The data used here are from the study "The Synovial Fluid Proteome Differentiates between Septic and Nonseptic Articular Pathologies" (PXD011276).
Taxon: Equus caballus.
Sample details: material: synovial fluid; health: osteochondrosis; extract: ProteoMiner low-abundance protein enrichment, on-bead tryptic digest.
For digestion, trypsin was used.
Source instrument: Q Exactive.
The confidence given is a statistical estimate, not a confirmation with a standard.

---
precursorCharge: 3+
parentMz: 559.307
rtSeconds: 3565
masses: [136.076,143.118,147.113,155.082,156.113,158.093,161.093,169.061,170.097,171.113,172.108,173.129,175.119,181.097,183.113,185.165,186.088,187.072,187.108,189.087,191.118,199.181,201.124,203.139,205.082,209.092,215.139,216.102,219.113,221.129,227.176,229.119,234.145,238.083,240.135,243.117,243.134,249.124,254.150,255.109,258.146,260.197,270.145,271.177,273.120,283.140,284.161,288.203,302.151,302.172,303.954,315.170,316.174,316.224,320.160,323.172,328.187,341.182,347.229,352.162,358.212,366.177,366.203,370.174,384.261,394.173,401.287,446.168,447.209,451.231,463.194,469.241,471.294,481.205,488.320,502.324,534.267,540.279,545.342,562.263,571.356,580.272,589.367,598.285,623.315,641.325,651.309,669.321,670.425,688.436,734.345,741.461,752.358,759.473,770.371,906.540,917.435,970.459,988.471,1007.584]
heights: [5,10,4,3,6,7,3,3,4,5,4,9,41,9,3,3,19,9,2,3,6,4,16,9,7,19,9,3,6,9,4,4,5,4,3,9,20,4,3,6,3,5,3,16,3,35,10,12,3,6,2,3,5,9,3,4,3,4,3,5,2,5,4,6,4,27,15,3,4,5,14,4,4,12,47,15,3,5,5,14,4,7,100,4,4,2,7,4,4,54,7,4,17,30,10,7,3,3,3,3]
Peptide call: EPGQSVATFAVTSLLR (confidence 0.75); alternatively something unlisted (confidence 0.25)
Measured neutral mass: 1674.899 Da
Ions assigned:
175.119	y1
288.203	y2
401.287	y3
488.320	y4
589.367	y5
688.436	y6
759.473	y7
906.540	y8
1007.584	y9
598.285	b6
669.321	b7
770.371	b8
917.435	b9
988.471	b10
158.093	y1-NH3
271.177	y2-NH3
384.261	y3-NH3
471.294	y4-NH3
571.356	y5-H2O
670.425	y6-H2O
741.461	y7-H2O
209.092	b2-H2O
394.173	b4-H2O
481.205	b5-H2O
580.272	b6-H2O
651.309	b7-H2O
752.358	b8-H2O
970.459	b10-H2O
641.325	a7
143.118	int(VA-CO)
155.082	int(PG)
161.093	int(TS-CO)
171.113	int(VA)
173.129	int(VT-CO)
183.113	int(VT-H2O)
186.088	int(GQ)
187.108	int(SV)
189.087	int(TS)
191.118	int(FA-CO)
199.181	int(LL-CO)
201.124	int(VT)
219.113	int(FA)
221.129	int(TF-CO)
227.176	int(LL)
240.135	int(SVA-H2O)
249.124	int(TF)
255.109	int(GQS-H2O)
258.146	int(SVA)
273.120	int(GQS)
283.140	int(PGQ)
284.161	int(TSL-H2O)
302.151	int(ATF-H2O)
302.172	int(TSL)
320.160	int(ATF)
370.174	int(PGQS)
469.241	int(PGQSV)
540.279	int(PGQSVA)